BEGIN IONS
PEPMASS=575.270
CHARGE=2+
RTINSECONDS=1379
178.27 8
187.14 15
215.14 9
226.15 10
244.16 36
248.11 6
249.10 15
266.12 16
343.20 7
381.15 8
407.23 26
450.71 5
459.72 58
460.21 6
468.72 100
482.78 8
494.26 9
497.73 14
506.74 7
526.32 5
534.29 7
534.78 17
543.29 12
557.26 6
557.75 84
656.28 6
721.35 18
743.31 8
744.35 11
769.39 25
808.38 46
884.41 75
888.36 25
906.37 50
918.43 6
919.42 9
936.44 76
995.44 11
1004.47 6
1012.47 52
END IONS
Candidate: HQDFQSYPK
Match probability: 0.99
Modified residues: none
Theoretical neutral mass: 1148.5251 Da
Protein's organism: Homo sapiens
Measured neutral mass: 1148.525 Da
Residues whose order the peaks leave open: F4-Q5, P8-K9
Annotated peaks: 244.16 y2; 407.23 y3; 494.26 y4; 769.39 y6; 884.41 y7; 1012.47 y8; 506.74 y8^2; 266.12 b2; 381.15 b3; 656.28 b5; 743.31 b6; 906.37 b7; 226.15 y2-H2O; 995.44 y8-NH3; 497.73 y8-H2O^2; 248.11 b2-H2O; 249.10 b2-NH3; 888.36 b7-H2O
Likely also present: TIQSGEQPYK (2+), giving 215.14 b2; 343.20 b3; 721.35 y6; 744.35 b7; 808.38 y7; 936.44 y8; 1004.47 b9

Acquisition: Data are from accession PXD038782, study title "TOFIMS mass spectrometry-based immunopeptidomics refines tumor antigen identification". Source organism: Homo sapiens. The sample: extract: HLA ligand immunoaffinity purification; method: Orbitrap Fusion Lumos DDA. Which protease was used? None; the peptides were measured undigested. Fragmentation = CID.